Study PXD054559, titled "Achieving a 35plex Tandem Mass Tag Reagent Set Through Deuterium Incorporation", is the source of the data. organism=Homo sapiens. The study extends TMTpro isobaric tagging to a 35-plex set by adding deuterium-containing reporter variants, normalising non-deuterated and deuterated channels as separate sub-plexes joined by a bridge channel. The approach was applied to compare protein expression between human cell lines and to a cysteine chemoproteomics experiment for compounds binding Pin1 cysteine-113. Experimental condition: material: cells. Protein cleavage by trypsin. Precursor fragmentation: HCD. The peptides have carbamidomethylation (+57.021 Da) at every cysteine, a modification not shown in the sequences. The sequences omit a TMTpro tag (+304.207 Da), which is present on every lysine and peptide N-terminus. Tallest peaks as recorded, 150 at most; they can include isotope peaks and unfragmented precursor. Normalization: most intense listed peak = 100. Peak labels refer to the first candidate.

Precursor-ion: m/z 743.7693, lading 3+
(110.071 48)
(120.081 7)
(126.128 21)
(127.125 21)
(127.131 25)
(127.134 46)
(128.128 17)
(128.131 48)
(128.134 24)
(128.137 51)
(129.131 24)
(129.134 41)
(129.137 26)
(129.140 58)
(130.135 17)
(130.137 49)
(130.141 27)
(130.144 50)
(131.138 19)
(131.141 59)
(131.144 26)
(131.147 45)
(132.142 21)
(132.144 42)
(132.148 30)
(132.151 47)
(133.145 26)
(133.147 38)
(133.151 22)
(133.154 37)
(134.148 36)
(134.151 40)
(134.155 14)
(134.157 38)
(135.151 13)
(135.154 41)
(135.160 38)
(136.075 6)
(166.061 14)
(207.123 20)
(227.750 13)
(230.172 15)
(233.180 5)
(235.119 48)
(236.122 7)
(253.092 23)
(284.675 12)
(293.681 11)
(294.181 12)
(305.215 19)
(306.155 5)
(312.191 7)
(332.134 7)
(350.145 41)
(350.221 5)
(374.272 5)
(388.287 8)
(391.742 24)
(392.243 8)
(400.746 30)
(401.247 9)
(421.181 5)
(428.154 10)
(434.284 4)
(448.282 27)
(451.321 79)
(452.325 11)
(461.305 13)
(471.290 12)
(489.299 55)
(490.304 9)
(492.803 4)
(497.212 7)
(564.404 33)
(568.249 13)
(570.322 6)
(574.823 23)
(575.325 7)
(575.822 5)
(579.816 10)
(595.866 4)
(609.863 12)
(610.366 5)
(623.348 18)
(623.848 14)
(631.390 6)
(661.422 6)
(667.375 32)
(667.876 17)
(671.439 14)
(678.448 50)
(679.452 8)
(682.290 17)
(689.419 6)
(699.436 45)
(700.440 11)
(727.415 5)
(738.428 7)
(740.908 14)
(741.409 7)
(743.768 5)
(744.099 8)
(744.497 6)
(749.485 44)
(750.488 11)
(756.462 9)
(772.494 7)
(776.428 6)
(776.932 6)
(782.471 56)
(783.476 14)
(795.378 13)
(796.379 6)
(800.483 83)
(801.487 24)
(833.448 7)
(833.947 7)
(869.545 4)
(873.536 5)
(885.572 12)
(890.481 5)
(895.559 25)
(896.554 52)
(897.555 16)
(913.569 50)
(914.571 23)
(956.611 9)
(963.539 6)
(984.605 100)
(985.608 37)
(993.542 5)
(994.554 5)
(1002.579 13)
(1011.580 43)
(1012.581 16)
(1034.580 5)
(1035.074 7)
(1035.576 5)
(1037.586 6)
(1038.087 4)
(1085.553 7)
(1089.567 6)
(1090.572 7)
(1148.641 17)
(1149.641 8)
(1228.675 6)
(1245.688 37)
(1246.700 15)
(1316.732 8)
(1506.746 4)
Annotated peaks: y1 +K 451.321, y2 +I 564.404, y3 +N 678.448, y4 +A 749.485, y5 +F 896.554, y6 +D 1011.580, y7 +H 1148.641, y7²⁺ 574.823, y8 +P 1245.688, y8²⁺ 623.348, y9 +A 1316.732, b2 +PS 489.299, b4 +PL 699.436, b5 +T 800.483, b6 +L 913.569, b7 +A 984.605, b9²⁺ +PH 609.863, b10²⁺ +D 667.375, b11²⁺ +F 740.908, b12²⁺ +A 776.428, b13²⁺ +N 833.448, y3-NH3 661.422, y6-NH3 994.554, y8-NH3 1228.675, b2-H2O 471.290, b5-H2O 782.471, b6-H2O 895.559, a1 374.272, a2 461.305, a4 671.439, a5 772.494, a6 885.572, a7 956.611, precursor³⁺ 743.768, internal PH-CO 207.123, internal PH 235.119, internal HD 253.092, internal PLT-H2O 294.181, internal APH 306.155, internal PLT 312.191, internal PHD 350.145, internal APHD 421.181, internal PHDF 497.212, internal PHDFA 568.249, internal PHDFAN 682.290, imm(H) 110.071, imm(F) 120.081, tag ion 305.215, tag reporter 126.128, tag reporter 127.125, tag reporter 127.131, tag reporter 127.134, tag reporter 128.128, tag reporter 128.131, tag reporter 128.134, tag reporter 128.137, tag reporter 129.131, tag reporter 129.134, tag reporter 129.137, tag reporter 129.140, tag reporter 130.135, tag reporter 130.137, tag reporter 130.141, tag reporter 130.144, tag reporter 131.138, tag reporter 131.141, tag reporter 131.144, tag reporter 131.147, tag reporter 132.142, tag reporter 132.144, tag reporter 132.148, tag reporter 132.151, tag reporter 133.145, tag reporter 133.147, tag reporter 133.151, tag reporter 133.154, tag reporter 134.148, tag reporter 134.151, tag reporter 134.155, tag reporter 134.157, tag reporter 135.151, tag reporter 135.154, tag reporter 135.160, internal PH M+1 236.122, y1 M+1 452.325, b2 M+1 490.304, y7²⁺ M+1 575.325, y7²⁺ M+2 575.822, b9²⁺ M+1 610.366, y8²⁺ M+1 623.848, b10²⁺ M+1 667.876, y3 M+1 679.452, b4 M+1 700.440, b11²⁺ M+1 741.409, precursor³⁺ M+1 744.099, y4 M+1 750.488, b12²⁺ M+1 776.932, b5-H2O M+1 783.476, b5 M+1 801.487, b13²⁺ M+1 833.947, y5 M+1 897.555, b6 M+1 914.571, b7 M+1 985.608, y6 M+1 1012.581, y7 M+1 1149.641, y8 M+1 1246.700
Candidates, best first:
#1 PSPLTLAPHDFANIK (prob. 99%)
PTMs: only the fixed ones
Intensity explained: 88%